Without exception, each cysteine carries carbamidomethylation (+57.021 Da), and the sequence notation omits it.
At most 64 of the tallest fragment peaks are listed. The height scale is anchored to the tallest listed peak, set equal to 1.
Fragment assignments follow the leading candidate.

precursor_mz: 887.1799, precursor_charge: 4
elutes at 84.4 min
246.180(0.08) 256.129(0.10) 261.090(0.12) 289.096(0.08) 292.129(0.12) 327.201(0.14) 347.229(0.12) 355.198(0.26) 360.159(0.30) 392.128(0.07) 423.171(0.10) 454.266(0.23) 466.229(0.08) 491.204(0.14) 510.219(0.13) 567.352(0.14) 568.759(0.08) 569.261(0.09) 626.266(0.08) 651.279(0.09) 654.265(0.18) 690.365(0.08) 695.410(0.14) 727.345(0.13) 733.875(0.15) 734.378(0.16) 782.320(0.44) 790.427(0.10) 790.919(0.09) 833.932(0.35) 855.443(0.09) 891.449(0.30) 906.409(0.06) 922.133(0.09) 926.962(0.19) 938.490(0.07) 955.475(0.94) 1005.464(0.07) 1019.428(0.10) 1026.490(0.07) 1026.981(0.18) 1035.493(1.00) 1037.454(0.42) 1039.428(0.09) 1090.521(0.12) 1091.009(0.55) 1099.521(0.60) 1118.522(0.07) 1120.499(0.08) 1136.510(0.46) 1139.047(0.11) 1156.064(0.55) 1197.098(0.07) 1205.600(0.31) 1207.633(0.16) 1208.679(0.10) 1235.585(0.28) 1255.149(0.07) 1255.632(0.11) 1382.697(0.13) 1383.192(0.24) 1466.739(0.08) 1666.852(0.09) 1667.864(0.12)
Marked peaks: 246.180 -> y2 +VK | 347.229 -> y3 +T | 938.490 -> y8 | 690.365 -> y12++ | 1466.739 -> y13 +S | 733.875 -> y13++ | 790.427 -> y14++ +L | 1666.852 -> y15 +S | 833.932 -> y15++ | 891.449 -> y16++ +D | 926.962 -> y17++ +A | 955.475 -> y18++ +G | 1035.493 -> y19++ +C | 1099.521 -> y20++ +Q | 1156.064 -> y21++ +L | 1205.600 -> y22++ +V | 1255.149 -> y23++ +V | 1382.697 -> y26++ +PSA | 922.133 -> y26+++ | 360.159 -> b3 +VME | 491.204 -> b4 +M | 654.265 -> b5 +Y | 782.320 -> b6 +Q | 1037.454 -> b9 +PSA | 1136.510 -> b10 +V | 1235.585 -> b11 +V | 1026.490 -> y19-H2O++ | 1026.981 -> y19-NH3++ | 1090.521 -> y20-H2O++ | 1091.009 -> y20-NH3++ | 1197.098 -> y22-NH3++ | 1019.428 -> b9-H2O | 626.266 -> a5 | 256.129 -> internal PSA | 261.090 -> internal ME | 289.096 -> internal QC | 292.129 -> internal YQ | 355.198 -> internal PSAV | 423.171 -> internal MYQ | 454.266 -> internal PSAVV | 567.352 -> internal PSAVVL | 734.378 -> y13++ M+1 | 1383.192 -> y26++ M+1 | 1667.864 -> y15 M+1
Peptide: VMEMYQPSAVVLQCGADSLSGDRLGCFNLTVK
Confidence: firm
Also possible: none
PTMs: only the fixed ones
Matched intensity: 84%
Backbone bonds with an ion: 19 of 31
Source protein: Histone deacetylase 2 (HDAC2, Q92769)
Organism: Homo sapiens
Measured neutral mass: 3544.690 Da
Stretches of unproven order: V1-E3, P7-A9, G21-L24, G25-L29, V31-K32

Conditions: The sample under study is from Homo sapiens. Experimental condition: strain: U2OS; treatment: hydroxyurea; time: 24 h; extract: His10-SUMO-2 conjugate purification (denaturing). Proteins were proteolysed with trypsin. Fragmentation by HCD.